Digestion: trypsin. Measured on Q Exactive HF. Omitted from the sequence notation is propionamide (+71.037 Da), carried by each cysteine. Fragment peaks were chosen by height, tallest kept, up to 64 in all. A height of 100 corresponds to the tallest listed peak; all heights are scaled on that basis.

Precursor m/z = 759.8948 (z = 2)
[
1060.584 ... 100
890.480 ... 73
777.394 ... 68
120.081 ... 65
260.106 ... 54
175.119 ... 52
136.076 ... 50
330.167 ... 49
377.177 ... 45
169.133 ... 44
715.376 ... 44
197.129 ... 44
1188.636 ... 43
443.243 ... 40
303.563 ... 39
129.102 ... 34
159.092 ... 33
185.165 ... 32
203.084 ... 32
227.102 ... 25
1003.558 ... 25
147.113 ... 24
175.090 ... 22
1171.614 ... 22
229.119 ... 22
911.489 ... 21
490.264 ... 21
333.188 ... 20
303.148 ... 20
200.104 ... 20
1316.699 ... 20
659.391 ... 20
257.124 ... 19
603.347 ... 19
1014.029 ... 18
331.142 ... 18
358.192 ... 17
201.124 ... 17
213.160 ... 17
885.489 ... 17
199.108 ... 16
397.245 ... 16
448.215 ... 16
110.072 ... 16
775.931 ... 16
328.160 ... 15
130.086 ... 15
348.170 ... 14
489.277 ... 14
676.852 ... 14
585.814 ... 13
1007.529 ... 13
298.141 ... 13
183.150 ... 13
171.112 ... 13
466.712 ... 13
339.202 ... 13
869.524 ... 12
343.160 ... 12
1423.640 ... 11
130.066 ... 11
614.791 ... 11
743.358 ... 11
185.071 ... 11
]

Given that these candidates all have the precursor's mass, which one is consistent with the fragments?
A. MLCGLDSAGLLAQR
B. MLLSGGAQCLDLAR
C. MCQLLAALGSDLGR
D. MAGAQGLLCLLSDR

Answer: D
Ion matches (b and y): 1 for A, 1 for B, 1 for C and 13 for D.

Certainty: very high
Peak labels: a2 175.09; y1 175.12; b2-H2O 185.07; int(AGA) 200.10; b2 203.08; int(GAQ) 257.12; b3 260.11; a4 303.15; int(AGAQ) 328.16; b4 331.14; y3 377.18; y4 490.26; y10-H2O++ 585.81; y5 603.35; y6 777.39; y7 890.48; y8 1003.56; y9 1060.58; y10-NH3 1171.61; y10 1188.64; y12 1316.70